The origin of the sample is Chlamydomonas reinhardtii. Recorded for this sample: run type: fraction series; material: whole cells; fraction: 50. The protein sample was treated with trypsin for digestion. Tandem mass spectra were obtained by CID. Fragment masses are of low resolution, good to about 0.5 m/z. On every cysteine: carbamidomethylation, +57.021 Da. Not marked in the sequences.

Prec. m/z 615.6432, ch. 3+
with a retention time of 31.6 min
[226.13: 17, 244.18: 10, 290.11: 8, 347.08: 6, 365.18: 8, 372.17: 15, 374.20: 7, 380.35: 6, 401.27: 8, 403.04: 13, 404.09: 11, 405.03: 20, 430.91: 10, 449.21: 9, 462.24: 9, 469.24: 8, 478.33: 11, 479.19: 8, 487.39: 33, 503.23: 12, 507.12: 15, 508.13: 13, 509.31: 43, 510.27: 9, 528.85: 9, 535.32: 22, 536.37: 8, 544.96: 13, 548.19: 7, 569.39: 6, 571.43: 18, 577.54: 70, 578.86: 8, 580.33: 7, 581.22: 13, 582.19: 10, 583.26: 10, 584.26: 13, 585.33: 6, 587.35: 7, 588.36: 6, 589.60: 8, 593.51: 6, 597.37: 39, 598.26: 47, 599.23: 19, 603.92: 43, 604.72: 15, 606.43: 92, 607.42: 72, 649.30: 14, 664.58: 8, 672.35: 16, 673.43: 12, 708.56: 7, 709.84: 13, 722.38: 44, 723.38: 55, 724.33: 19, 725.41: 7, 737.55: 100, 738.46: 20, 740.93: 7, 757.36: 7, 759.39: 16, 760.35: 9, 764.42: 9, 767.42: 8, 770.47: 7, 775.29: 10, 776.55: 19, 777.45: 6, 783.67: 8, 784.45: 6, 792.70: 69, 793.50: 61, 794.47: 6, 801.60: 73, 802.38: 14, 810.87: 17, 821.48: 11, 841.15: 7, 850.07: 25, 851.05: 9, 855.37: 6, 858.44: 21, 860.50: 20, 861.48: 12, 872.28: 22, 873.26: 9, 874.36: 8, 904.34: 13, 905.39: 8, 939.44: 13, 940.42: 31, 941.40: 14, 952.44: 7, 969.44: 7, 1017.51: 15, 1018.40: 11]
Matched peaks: 226.13 b2-18 | 244.18 b2 | 365.18 y3 | 372.17 b3 | 380.35 y7^2 | 430.91 y8^2 | 478.33 y4 | 487.39 y9^2 | 535.32 y5 | 536.37 y5+i | 544.96 y10^2 | 577.54 y16^3 | 587.35 b11^2 | 672.35 y6 | 737.55 y14^2 | 740.93 b14^2 | 757.36 b7 | 759.39 y7 | 760.35 y7+i | 776.55 b15^2 | 801.60 y15^2 | 850.07 b16^2 | 855.37 b8-17 | 860.50 y8 | 861.48 y8+i | 872.28 b8 | 873.26 b8+i
Top hit: DKQGAQEDLTSHGLAFK
Confidence in the match: 0.99
Other contenders: none in contention
PTMs: none
Chemical formula: C79H125N23O28
Mass error: +0.7 ppm
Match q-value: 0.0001
Protein match: FIST C-domain domain-containing protein (CHLRE_07g319550v5, A0A2K3DIZ4)